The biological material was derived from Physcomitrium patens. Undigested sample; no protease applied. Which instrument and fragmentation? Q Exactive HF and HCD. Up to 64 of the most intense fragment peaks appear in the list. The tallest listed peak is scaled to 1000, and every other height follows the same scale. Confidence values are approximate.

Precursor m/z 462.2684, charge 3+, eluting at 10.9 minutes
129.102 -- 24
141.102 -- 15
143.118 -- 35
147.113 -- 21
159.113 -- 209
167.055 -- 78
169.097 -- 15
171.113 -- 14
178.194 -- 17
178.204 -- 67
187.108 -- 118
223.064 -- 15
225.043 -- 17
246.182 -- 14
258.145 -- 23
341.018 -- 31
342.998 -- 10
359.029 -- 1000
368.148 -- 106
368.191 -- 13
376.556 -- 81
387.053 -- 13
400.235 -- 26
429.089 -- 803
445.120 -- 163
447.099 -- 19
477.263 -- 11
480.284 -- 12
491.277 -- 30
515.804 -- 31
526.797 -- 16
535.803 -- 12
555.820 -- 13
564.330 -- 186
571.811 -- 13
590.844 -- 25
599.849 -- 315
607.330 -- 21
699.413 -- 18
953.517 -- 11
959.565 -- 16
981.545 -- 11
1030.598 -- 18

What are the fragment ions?
599.85 = y11^2+, 159.11 = a2, 564.33 = y10^2+, 187.11 = b2, 376.56 = y10^3+, 515.80 = y9^2+, 400.24 = y11^3+, 590.84 = y11-H2O^2+, 129.10 = y1-H2O, 258.15 = b3, 147.11 = y1, 1030.60 = y9, 959.57 = y8, 169.10 = b2-H2O, 246.18 = y2, 555.82 = y10-NH3^2+, 480.28 = y8^2+

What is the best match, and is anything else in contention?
{"SVAPASKNREVVK": "very strong, 99%"}